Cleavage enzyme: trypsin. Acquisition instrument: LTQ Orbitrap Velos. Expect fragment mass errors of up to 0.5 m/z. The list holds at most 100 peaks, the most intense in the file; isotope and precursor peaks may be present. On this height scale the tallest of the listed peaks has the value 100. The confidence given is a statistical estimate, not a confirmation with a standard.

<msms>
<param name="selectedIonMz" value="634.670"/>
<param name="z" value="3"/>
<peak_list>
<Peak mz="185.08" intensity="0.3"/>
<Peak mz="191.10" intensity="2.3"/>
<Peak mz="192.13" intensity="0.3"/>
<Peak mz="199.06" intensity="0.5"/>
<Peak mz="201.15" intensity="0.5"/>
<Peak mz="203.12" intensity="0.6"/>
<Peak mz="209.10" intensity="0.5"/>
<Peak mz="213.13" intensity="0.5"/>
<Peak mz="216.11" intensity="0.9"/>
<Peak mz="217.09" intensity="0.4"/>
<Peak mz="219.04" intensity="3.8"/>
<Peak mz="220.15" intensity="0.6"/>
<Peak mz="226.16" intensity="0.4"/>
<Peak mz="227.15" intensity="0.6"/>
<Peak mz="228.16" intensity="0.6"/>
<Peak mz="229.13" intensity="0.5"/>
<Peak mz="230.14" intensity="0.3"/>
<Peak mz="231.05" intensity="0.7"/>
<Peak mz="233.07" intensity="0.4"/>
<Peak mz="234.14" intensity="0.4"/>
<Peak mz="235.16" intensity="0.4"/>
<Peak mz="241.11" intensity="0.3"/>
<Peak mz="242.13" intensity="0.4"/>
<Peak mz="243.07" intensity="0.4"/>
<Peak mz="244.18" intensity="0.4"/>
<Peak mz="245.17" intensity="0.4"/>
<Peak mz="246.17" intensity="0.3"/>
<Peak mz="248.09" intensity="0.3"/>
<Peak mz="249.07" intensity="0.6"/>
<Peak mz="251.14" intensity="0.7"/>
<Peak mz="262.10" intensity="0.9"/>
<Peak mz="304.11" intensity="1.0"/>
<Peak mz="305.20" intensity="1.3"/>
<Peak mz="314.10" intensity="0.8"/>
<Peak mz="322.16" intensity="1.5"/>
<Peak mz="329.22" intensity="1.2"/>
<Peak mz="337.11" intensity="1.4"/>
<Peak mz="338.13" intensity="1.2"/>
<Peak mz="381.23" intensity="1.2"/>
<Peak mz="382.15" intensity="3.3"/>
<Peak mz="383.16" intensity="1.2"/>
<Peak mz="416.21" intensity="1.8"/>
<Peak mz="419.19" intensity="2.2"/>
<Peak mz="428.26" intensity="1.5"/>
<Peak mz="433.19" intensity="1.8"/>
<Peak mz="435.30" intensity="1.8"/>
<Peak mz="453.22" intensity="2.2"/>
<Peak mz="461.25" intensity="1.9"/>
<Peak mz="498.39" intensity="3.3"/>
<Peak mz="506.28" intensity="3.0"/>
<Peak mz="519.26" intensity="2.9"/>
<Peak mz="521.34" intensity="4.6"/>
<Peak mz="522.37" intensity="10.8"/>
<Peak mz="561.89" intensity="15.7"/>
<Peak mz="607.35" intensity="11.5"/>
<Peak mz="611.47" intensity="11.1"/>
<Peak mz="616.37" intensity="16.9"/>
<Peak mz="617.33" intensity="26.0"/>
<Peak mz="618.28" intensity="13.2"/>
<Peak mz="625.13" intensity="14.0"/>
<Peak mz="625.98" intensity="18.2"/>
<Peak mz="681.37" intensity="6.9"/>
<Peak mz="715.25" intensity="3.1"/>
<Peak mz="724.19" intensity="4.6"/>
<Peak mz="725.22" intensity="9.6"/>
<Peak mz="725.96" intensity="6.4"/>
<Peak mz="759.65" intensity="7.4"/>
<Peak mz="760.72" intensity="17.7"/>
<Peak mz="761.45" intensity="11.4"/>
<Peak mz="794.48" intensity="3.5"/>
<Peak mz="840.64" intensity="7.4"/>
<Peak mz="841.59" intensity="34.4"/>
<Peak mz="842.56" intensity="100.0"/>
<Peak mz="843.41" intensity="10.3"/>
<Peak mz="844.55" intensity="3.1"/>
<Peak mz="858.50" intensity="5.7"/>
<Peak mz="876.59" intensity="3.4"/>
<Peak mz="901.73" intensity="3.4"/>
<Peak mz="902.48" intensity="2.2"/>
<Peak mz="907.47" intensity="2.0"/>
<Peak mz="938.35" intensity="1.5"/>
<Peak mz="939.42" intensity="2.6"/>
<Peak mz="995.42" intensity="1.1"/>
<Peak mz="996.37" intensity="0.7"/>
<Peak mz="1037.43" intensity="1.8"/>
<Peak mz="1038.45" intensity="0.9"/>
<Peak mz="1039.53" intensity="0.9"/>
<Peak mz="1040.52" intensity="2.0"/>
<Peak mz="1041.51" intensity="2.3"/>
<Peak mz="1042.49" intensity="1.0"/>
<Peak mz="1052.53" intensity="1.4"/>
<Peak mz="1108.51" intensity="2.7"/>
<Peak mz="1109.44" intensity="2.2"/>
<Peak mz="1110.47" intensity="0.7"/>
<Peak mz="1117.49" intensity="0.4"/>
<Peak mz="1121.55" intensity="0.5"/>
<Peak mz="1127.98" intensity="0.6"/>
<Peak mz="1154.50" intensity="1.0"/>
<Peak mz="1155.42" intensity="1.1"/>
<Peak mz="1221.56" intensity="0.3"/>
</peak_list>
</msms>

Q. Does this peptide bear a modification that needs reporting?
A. Yes. To be listed: a SILAC label on K16.

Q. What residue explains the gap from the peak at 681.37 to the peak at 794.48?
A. The spacing of 113.11 matches leucine or isoleucine (L/I), whose residue mass is 113.08.

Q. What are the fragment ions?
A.
191.10 → a2
219.04 → b2
382.15 → b3
383.16 → b3 isotope
453.22 → b4
498.39 → b8++
611.47 → b10++
681.37 → y6
725.22 → y12++
760.72 → y13++
794.48 → y7
842.56 → y14++
858.50 → b7
876.59 → b15++
1108.51 → b9
1109.44 → b9 isotope

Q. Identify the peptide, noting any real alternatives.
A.
* AFYAELYHIISSNLEK[+4.0251], firm

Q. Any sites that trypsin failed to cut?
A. It has none.

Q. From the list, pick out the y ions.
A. y6, y7, y12, y13 and y14.

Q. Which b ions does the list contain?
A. b2, b3, b4, b7, b8, b9, b10 and b15.